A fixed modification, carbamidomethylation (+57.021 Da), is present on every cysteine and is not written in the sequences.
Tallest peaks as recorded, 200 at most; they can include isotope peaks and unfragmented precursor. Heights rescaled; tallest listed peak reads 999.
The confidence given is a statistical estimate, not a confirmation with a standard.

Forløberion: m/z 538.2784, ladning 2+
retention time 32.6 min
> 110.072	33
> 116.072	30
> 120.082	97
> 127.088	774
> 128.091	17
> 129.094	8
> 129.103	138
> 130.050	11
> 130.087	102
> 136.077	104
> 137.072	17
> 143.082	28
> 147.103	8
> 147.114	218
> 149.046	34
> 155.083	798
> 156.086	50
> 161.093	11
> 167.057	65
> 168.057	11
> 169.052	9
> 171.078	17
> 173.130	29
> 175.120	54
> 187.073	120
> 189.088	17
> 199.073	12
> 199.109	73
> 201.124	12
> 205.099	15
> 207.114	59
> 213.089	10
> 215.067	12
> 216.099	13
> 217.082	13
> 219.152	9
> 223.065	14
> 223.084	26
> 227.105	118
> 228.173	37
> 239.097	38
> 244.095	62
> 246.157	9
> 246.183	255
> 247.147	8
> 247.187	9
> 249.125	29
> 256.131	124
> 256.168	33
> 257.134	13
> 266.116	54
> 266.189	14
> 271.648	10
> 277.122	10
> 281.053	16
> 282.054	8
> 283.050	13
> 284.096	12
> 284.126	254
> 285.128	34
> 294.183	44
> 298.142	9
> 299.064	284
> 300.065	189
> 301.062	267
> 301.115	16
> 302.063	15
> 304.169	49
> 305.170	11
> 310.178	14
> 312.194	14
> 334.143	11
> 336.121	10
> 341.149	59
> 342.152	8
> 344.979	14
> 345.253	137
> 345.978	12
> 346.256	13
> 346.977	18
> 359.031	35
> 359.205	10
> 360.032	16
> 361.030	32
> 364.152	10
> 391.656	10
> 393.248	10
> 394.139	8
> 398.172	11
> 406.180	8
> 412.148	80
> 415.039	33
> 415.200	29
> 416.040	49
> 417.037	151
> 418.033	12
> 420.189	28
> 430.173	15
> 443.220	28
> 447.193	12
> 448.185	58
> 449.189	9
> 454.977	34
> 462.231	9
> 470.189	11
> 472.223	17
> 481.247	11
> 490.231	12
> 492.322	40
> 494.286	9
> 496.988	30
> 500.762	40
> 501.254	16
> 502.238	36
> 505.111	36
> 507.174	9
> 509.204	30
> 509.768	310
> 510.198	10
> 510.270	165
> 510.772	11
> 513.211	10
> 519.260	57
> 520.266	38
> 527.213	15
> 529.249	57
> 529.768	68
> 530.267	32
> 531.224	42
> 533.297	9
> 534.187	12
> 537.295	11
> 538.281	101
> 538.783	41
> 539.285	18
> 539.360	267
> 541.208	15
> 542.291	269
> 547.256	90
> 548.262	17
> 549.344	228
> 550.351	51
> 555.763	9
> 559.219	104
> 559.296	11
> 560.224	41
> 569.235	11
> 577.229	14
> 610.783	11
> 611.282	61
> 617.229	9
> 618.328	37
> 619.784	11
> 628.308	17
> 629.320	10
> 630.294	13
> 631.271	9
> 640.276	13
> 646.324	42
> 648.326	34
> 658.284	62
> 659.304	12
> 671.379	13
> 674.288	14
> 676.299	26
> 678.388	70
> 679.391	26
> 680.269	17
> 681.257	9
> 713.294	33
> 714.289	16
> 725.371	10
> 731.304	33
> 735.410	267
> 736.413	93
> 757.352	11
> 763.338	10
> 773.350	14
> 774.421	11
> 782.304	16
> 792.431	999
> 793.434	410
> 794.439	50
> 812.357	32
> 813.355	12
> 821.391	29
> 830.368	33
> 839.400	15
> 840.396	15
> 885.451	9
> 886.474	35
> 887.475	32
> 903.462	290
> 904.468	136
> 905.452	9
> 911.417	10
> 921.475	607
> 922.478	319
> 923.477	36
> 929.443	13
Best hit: GPEGGEGFVVK
ID confidence: confident
Other candidates: none in contention
Formula: C48H74N12O16 | Theoretical neutral mass: 1074.5346 Da | Precursor error: +7.1 ppm | Taxon: Homo sapiens | Precursor neutral mass: 1074.542 Da | Order taken from the database: none
Annotation:
- y8, 792.431
- b2, 155.083
- a2, 127.088
- y9, 921.475
- y8 isotope, 793.434
- y9 isotope, 922.478
- y10 2+, 509.768
- y9-H2O, 903.462
- y7, 735.410
- y2, 246.183
- b3, 284.126
- y5, 549.344
- y1, 147.114
- y10 2+ isotope, 510.270
- y1-H2O, 129.103
- y3, 345.253
- y9-H2O isotope, 904.468
- a3, 256.131
- int EG, 187.073
- int PE, 227.105
- y1-NH3, 130.087
- parent 2+, 538.281
- imm. F, 120.082
- y7 isotope, 736.413
- int PE-CO, 199.109
- y6, 678.388
- parent-NH3 2+, 529.768
- int EGG, 244.095
- b4, 341.149
- b3-H2O, 266.116
- y5 isotope, 550.351
- y8 2nd isotope, 794.439
- b2 isotope, 156.086
- int GFV, 304.169
- parent 2+ isotope, 538.783
- y10-H2O 2+, 500.762
- y4, 492.322
- y2-H2O, 228.173
- y9 2nd isotope, 923.477
- b3 isotope, 285.128
- b8-H2O, 713.294
- b9, 830.368
- b8, 731.304
- parent-NH3 2+ isotope, 530.267
- b9-H2O, 812.357
- b6-H2O, 509.204
- y6 isotope, 679.391
- parent 2+ 2nd isotope, 539.285
- a2 isotope, 128.091
- b2-H2O, 137.072
- int GGEG, 301.115
- y10-NH3 2+, 501.254
- int GF, 205.099
- b6, 527.213
- y3 isotope, 346.256
- a3 isotope, 257.134
- b10, 929.443
- b9-H2O isotope, 813.355
- int GFV isotope, 305.170
- int EGF, 334.143
- b5, 398.172
- y8-H2O, 774.421
- int PEGGE, 470.189
- y10 2+ 2nd isotope, 510.772
- y7-H2O 2+, 359.205
- y2 isotope, 247.187
- int FV-CO, 219.152
- b4 isotope, 342.152
- int FV, 247.147

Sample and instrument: Material from Homo sapiens was analysed. Fragmentation was done with HCD.